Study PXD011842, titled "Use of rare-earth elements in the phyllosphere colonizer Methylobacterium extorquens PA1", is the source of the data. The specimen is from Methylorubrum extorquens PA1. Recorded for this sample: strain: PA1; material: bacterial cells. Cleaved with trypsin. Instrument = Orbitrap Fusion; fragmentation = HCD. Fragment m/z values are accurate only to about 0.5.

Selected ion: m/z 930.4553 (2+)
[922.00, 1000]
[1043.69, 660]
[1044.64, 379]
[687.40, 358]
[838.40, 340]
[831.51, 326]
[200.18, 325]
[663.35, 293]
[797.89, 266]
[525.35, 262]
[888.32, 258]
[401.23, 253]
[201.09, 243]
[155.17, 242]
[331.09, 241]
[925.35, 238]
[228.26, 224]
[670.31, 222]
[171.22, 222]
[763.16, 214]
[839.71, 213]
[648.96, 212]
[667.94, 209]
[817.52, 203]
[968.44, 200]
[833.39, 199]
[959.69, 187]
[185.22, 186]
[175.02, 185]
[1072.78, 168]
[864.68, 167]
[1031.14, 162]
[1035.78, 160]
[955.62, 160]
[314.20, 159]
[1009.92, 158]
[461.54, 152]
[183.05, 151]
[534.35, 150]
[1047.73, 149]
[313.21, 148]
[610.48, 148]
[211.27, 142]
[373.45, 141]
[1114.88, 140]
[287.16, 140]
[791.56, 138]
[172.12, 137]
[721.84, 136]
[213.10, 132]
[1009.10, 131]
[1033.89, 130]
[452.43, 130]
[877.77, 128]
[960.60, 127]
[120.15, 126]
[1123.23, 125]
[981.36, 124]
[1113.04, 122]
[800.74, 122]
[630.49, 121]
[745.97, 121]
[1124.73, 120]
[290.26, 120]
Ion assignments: 1043.69 (y9), 1044.64 (y9 13C), 687.40 (b7-NH3), 200.18 (b2), 663.35 (y5), 401.23 (b4-NH3), 331.09 (b3), 817.52 (b8), 833.39 (y7), 175.02 (y1), 314.20 (b3-NH3), 183.05 (b2-NH3), 534.35 (y4), 313.21 (b3-H2O), 290.26 (y2)
Proposed peptide: QAMSGNDLPLAVELMDR (confidence 99%)
Monoisotopic mass: 1858.8917 Da
Share of listed intensity explained: 29%
Backbone bonds with an ion: 8 of 16
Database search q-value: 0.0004
Observed mass: 1858.896 Da